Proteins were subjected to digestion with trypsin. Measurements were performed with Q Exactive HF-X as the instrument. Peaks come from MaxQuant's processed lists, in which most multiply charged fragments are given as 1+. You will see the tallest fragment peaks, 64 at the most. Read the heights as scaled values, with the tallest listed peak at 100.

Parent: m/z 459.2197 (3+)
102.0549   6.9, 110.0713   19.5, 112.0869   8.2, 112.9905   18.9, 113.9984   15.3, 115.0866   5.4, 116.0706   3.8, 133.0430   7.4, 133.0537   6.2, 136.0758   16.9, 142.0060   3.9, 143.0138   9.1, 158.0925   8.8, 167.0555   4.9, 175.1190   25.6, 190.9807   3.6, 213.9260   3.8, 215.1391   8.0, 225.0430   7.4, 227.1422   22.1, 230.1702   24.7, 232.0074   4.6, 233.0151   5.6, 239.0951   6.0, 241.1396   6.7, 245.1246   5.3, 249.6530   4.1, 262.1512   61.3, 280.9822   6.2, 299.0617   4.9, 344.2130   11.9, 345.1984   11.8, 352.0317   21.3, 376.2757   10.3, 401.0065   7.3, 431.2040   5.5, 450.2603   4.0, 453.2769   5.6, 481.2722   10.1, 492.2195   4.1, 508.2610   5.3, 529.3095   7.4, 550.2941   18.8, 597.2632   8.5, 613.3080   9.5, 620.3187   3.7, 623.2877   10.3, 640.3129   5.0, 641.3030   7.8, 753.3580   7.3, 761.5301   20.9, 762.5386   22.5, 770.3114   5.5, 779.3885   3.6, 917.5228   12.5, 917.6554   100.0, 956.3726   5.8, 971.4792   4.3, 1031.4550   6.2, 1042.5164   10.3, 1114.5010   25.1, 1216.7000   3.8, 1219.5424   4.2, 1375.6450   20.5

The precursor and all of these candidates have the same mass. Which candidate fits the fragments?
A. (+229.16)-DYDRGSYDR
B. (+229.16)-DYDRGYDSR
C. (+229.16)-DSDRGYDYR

Option B.

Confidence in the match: 99%
Peak assignments: 112.0869 (immonium R-NH3), 136.0758 (immonium Y), 158.0925 (y1-NH3), 175.1190 (y1), 230.1702 (cleaved tag), 245.1246 (y2-NH3), 262.1512 (y2), 345.1984 (b1), 492.2195 (internal YDRG), 508.2610 (b2), 597.2632 (y5), 623.2877 (b3), 753.3580 (y6), 779.3885 (b4), 1031.4550 (y8), 1114.5010 (b7), 1375.6450 (prec)